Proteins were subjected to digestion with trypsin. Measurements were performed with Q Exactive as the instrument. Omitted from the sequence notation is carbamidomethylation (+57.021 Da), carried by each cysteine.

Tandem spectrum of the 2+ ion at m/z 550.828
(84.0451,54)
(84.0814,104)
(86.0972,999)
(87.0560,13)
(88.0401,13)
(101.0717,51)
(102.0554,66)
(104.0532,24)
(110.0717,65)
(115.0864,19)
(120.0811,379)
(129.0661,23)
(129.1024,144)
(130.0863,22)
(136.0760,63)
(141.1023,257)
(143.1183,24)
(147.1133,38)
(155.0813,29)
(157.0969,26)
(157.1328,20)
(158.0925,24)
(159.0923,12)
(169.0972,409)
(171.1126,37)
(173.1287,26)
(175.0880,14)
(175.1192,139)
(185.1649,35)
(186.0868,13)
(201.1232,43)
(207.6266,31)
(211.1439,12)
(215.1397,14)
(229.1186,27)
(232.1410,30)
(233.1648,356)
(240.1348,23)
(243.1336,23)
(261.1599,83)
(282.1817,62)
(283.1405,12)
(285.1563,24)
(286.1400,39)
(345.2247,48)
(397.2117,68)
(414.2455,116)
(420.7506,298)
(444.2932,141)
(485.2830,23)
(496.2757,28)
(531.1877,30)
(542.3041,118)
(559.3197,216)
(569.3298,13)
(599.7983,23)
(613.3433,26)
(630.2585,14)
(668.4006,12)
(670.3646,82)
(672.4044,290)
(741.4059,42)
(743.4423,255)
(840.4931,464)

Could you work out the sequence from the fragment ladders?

The precursor ion (m/z 550.828, charge 2+) has a neutral mass of 1099.641 Da.

Starting from water plus a proton (19.018), the y series reads from the C-terminus:
y1 175.1192: +156.1014 = R
y2 232.1410: +57.0218 = G
y3 345.2247: +113.0837 = L/I
y4 444.2932: +99.0685 = V
y5 559.3197: +115.0265 = D
y6 672.4044: +113.0847 = L/I
y7 743.4423: +71.0379 = A
y8 840.4931: +97.0508 = P
Intact peptide (MH+) less the final y ion: 260.16 = a gap (could be F + L/I, in either order)

Sequence with mass gaps: [260.16 Da]PALDVLGR. Read L as L or I.

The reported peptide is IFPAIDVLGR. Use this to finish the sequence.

IF weighs 260.152, for the gap of 260.16.
Calculated mass 1099.639 Da; observed 1099.641 Da.

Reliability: 99%
Peaks accounted for:
| m/z | ion |
|---|---|
| 86.0972 | imm. L/I |
| 88.0401 | imm. D |
| 120.0811 | imm. F |
| 141.1023 | int PA-CO |
| 143.1183 | int LG-CO |
| 158.0925 | y1-NH3 |
| 169.0972 | int PA |
| 171.1126 | int LG |
| 175.1192 | y1 |
| 201.1232 | int ID-CO |
| 229.1186 | int ID |
| 232.1410 | y2 |
| 233.1648 | a2 |
| 261.1599 | b2 |
| 282.1817 | int PAI |
| 345.2247 | y3 |
| 397.2117 | int PAID |
| 420.7506 | y8++ |
| 444.2932 | y4 |
| 485.2830 | y9-H2O++ |
| 496.2757 | int PAIDV |
| 559.3197 | y5 |
| 672.4044 | y6 |
| 743.4423 | y7 |
| 840.4931 | y8 |